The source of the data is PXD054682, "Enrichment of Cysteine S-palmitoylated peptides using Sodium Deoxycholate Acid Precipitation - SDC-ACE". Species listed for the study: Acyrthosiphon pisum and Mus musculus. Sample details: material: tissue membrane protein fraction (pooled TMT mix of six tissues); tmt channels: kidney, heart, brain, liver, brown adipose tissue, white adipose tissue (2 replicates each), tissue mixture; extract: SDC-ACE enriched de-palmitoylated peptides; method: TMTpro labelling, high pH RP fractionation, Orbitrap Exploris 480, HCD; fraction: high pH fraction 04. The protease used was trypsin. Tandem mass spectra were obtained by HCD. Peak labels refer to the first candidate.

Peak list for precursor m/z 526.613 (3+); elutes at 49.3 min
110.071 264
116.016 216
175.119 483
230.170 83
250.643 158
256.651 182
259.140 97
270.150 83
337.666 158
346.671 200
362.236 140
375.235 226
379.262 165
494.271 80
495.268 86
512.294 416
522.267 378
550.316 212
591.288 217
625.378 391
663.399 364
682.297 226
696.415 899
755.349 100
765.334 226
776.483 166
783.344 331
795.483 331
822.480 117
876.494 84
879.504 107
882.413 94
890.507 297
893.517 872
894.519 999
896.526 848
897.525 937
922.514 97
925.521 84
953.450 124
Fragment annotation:
* 897.525 = y8 13C
* 696.415 = y6
* 896.526 = y8
* 175.119 = y1
* 512.294 = y4
* 625.378 = y5
* 522.267 = b2
* 783.344 = b4
* 795.483 = y7
* 110.071 = immonium H
* 375.235 = y3
* 682.297 = b3
* 765.334 = b4-H2O
* 256.651 = y4++
* 362.236 = b1
* 953.450 = b6
* 879.504 = y8-NH3
* 755.349 = a4
* 882.413 = b5
* 495.268 = y4-NH3
* 494.271 = a2
Candidate: (tmtpro)-GC(cam)C(cam)TVALHSIR
Match probability: 99%
Molecular formula: C59[13C]7H113N19[15N]2O19S2 | Calculated monoisotopic mass: 1576.8139 Da | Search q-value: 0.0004 | From protein: Syntaphilin (Snph, Q80U23) | Organism: Mus musculus | Measured neutral mass: 1576.817 Da | Residues the ladder does not order: S9-I10